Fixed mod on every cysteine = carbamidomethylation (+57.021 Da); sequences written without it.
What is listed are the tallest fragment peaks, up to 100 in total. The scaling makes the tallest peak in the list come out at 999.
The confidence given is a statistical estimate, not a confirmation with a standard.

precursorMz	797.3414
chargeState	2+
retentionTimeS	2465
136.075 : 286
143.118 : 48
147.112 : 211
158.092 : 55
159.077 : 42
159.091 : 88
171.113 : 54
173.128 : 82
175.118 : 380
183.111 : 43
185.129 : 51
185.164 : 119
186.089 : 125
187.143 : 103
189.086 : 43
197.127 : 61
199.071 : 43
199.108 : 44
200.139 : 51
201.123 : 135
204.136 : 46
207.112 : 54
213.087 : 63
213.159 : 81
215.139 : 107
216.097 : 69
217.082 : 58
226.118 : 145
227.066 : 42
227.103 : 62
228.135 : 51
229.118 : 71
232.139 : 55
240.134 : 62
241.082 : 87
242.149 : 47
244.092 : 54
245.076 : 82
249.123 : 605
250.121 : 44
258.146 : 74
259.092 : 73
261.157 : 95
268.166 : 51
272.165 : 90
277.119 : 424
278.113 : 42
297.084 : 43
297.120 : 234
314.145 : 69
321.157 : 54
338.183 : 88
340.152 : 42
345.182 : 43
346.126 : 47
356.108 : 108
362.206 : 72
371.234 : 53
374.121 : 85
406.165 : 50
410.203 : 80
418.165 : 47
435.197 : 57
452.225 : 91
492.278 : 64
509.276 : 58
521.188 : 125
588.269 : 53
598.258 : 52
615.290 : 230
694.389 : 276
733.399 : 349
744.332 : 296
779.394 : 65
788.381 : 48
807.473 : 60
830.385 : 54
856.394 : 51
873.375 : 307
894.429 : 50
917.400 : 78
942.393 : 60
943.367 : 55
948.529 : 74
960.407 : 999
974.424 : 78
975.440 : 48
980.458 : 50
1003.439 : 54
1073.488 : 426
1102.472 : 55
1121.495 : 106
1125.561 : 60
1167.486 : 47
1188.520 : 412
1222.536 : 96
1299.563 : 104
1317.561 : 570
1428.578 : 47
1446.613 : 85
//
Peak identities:
| m/z | ion |
|---|---|
| 960.41 | y7 |
| 249.12 | a2 |
| 1317.56 | y10 |
| 1073.49 | y8 |
| 277.12 | b2 |
| 1188.52 | y9 |
| 175.12 | y1 |
| 873.38 | y6 |
| 744.33 | y5 |
| 136.08 | immonium Y |
| 615.29 | y4 |
| 201.12 | int(LS) |
| 521.19 | b4 |
| 356.11 | int(EED-H2O) |
| 452.23 | y3 |
| 338.18 | y2 |
| 241.08 | int(EE-H2O) |
| 1446.61 | y11 |
| 374.12 | int(EED) |
| 245.08 | int(ED) |
| 173.13 | int(LS-CO) |
| 259.09 | int(EE) |
| 229.12 | int(DL) |
| 942.39 | y7-H2O |
| 217.08 | int(SE) |
| 435.20 | y3-NH3 |
| 158.09 | y1-NH3 |
| 321.16 | y2-NH3 |
| 598.26 | y4-NH3 |
| 406.17 | b3 |
| 346.13 | int(SEE) |
| 250.12 | int(YN-CO) |
| 199.07 | int(SE-H2O) |
| 189.09 | int(SE-CO) |
| 183.11 | int(LS-H2O) |
| 278.11 | int(YN) |
| 227.07 | int(ED-H2O) |
Call: FEEDLSEEYNYR
Estimated probability: 99%
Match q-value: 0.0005
Neutral mass: 1592.668 Da

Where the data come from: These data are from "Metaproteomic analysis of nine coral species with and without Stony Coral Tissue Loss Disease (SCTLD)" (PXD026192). Sample details: organism: Meandrina meandrites; material: coral nubbin (tissue with skeleton). Proteins were subjected to digestion with trypsin. Instrument of acquisition: Orbitrap Fusion Lumos.